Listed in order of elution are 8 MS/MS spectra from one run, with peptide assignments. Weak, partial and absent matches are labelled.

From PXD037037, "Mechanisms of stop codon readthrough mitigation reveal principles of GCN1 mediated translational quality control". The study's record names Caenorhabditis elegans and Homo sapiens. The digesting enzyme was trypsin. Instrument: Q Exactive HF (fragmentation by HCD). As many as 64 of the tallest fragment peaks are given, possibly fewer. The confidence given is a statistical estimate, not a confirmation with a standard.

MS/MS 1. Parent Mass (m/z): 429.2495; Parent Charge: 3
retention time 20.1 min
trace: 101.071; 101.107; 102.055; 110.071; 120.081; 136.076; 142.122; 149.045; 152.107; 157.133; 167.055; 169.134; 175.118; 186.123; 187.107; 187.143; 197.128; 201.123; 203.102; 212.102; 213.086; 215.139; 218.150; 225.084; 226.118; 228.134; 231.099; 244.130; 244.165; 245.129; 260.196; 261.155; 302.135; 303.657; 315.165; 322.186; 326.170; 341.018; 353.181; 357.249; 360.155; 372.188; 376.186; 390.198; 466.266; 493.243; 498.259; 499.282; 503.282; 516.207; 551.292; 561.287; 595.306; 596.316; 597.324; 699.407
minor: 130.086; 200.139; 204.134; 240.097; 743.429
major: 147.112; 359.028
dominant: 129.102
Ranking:
* LTEAKPVDK[Carboxymethyl]VK (prob. 0.35)
* something unlisted (prob. 0.65)
Peak labels: 101.107 [immonium K], 102.055 [immonium E], 129.102 [y1-H2O], 130.086 [y1-NH3], 147.112 [y1], 187.143 [a2], 197.128 [b2-H2O], 215.139 [b2], 326.170 [b3-H2O], 743.429 [y6]

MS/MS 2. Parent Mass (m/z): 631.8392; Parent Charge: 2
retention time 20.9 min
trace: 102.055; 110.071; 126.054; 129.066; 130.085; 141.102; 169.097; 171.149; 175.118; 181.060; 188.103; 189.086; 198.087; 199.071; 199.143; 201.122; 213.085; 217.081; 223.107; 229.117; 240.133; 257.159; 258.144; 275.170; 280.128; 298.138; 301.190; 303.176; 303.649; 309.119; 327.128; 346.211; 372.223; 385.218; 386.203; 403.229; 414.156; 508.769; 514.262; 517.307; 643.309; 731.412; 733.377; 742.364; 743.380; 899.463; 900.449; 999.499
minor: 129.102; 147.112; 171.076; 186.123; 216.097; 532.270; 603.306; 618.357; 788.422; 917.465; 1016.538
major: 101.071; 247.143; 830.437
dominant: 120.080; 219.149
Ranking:
* FVVEK[Carbamidomethyl]AEQQK (prob. 0.75)
* something unlisted (prob. 0.25)
Peak labels: 101.071 [immonium Q], 102.055 [immonium E], 120.080 [immonium F], 129.102 [y1-H2O], 130.085 [y1-NH3], 147.112 [y1], 171.149 [int VV-CO], 199.143 [int VV], 201.122 [int VE-CO], 219.149 [a2], 229.117 [int VE], 247.143 [b2], 257.159 [y2-H2O], 258.144 [y2-NH3], 275.170 [y2], 346.211 [b3], 385.218 [y3-H2O], 386.203 [y3-NH3], 403.229 [y3], 508.769 [y8^2], 514.262 [y4-H2O], 532.270 [y4], 603.306 [y5], 731.412 [b6], 788.422 [y6], 917.465 [y7], 999.499 [y8-NH3], 1016.538 [y8]

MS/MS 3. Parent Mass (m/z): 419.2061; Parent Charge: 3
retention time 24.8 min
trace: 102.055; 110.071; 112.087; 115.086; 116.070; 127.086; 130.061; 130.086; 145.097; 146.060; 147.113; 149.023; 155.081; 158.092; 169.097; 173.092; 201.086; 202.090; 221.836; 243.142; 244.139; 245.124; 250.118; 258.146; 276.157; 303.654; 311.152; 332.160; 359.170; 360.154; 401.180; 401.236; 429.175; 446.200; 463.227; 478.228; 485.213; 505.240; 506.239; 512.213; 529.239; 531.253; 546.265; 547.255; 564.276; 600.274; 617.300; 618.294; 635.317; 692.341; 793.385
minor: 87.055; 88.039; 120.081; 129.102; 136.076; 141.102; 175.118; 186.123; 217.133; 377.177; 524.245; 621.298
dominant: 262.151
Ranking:
* [Carbamidomethyl]-NYKTAPFDSR (prob. 0.35)
* NYK[Carbamidomethyl]TAPFDSR (prob. 0.35)
* something unlisted (prob. 0.30)
Same sequence; the site is what is uncertain.
Peak labels (best match): 87.055 [immonium N], 88.039 [immonium D], 112.087 [immonium R-NH3], 120.081 [immonium F], 136.076 [immonium Y], 141.102 [int AP-CO], 145.097 [int TA-CO], 155.081 [int TA-H2O], 158.092 [y1-NH3], 169.097 [int AP], 173.092 [int TA], 175.118 [y1], 244.139 [y2-H2O], 245.124 [y2-NH3], 262.151 [y2], 311.152 [y5^2], 359.170 [y3-H2O], 360.154 [y3-NH3], 377.177 [y3], 446.200 [b3-NH3], 463.227 [b3], 506.239 [y4-H2O], 524.245 [y4], 546.265 [b4-H2O], 547.255 [b4-NH3], 564.276 [b4], 617.300 [b5-H2O], 621.298 [y5], 635.317 [b5], 692.341 [y6], 793.385 [y7]

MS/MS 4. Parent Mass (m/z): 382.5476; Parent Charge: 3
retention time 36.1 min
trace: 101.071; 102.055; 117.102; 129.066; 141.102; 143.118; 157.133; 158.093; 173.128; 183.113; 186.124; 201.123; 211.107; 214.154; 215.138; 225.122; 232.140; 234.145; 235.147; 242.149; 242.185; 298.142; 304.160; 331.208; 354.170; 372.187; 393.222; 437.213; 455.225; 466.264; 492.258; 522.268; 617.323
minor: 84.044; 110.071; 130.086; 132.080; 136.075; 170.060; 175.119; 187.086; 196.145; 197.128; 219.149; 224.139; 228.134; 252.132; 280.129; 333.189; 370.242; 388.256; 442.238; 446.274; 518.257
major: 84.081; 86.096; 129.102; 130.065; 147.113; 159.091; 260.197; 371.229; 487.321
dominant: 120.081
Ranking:
* EK[Carbamidomethyl]GTWVQLK (prob. 0.65)
* [Carbamidomethyl]-EKGTWVQLK (prob. 0.05)
* something unlisted (prob. 0.30)
Same sequence; the site is what is uncertain.
Peak labels (best match): 84.044 [immonium E-H2O], 84.081 [immonium K-NH3], 86.096 [immonium L/I], 101.071 [immonium Q], 102.055 [a1], 129.102 [y1-H2O], 130.086 [y1-NH3], 147.113 [y1], 159.091 [immonium W], 242.185 [y2-H2O], 260.197 [y2], 298.142 [b2-NH3], 370.242 [y3-H2O], 371.229 [y3-NH3], 372.187 [b3], 388.256 [y3], 455.225 [b4-H2O], 487.321 [y4]

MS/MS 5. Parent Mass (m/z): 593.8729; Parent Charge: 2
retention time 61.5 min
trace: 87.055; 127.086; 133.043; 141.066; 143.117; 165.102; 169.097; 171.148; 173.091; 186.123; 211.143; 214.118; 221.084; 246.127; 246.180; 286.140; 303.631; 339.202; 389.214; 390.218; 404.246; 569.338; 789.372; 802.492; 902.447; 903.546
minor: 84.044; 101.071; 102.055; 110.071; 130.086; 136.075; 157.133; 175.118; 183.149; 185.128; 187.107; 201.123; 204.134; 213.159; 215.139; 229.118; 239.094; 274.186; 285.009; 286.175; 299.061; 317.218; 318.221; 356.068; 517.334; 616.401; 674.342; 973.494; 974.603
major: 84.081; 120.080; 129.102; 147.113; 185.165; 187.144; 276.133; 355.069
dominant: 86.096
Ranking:
* VIATK[Carboxymethyl]VLGTVK (prob. 0.35)
* VLATK[Carboxymethyl]VLGTVK (prob. 0.35)
* something unlisted (prob. 0.30)
These differ only by I and L, which have the same mass.
Peak labels (best match): 84.081 [immonium K-NH3], 86.096 [immonium L/I], 129.102 [y1-H2O], 130.086 [y1-NH3], 147.113 [y1], 185.165 [a2], 213.159 [b2], 246.180 [y2], 286.175 [b5^2], 404.246 [y4], 517.334 [y5], 616.401 [y6], 802.492 [y7], 903.546 [y8]

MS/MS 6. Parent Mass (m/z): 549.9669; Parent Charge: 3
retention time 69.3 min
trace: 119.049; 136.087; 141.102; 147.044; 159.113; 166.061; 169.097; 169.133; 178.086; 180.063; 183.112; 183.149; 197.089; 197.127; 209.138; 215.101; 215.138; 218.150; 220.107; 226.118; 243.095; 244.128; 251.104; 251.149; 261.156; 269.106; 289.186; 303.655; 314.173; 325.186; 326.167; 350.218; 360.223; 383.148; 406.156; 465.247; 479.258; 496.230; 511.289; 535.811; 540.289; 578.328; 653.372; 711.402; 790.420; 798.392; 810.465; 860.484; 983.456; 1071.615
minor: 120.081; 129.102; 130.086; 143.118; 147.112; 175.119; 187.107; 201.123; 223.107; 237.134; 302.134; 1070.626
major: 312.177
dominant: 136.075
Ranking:
* YSVDIPLDK[Carbamidomethyl]TVVNK (prob. 0.40)
* something unlisted (prob. 0.60)
Peak labels: 129.102 [y1-H2O], 130.086 [y1-NH3], 136.075 [immonium Y], 147.112 [y1], 223.107 [a2], 244.128 [y2-NH3], 251.104 [b2], 261.156 [y2], 302.134 [int SVD], 360.223 [y3], 511.289 [int PLDK[Carbamidomethyl]], 535.811 [y9^2], 711.402 [int PLDK[Carbamidomethyl]TV], 860.484 [y7], 1070.626 [y9]

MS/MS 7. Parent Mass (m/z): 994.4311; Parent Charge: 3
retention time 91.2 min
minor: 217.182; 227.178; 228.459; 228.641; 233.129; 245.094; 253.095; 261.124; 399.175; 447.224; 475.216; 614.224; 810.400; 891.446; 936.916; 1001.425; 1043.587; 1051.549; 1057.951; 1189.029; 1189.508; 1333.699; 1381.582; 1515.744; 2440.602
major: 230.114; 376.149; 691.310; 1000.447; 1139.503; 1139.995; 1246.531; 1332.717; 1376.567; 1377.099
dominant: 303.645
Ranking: no confident match

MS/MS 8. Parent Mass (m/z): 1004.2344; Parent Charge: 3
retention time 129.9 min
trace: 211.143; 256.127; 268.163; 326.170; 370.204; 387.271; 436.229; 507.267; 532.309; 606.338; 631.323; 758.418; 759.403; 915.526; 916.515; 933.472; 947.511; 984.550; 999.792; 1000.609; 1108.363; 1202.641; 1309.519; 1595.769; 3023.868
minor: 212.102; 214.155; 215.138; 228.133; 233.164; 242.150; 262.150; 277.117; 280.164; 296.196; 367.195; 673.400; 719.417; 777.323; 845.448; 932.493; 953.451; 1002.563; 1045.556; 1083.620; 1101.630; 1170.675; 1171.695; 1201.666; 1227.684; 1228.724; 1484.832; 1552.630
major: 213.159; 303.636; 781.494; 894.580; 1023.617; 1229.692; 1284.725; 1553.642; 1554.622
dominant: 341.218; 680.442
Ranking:
* VTLATLK[Carbamidomethyl]MSVQPTVSLGGFEITPPVVLR (prob. 0.40)
* something unlisted (prob. 0.60)
Peak labels: 228.133 [int LGG], 296.196 [b3-H2O], 387.271 [y3], 606.338 [b11-H2O^2], 680.442 [y6], 781.494 [y7], 894.580 [y8], 915.526 [b8], 984.550 [b9-H2O], 1002.563 [b9], 1023.617 [y9], 1083.620 [b10-H2O], 1101.630 [b10], 1170.675 [y10], 1229.692 [b11], 1284.725 [y12], 1484.832 [y14]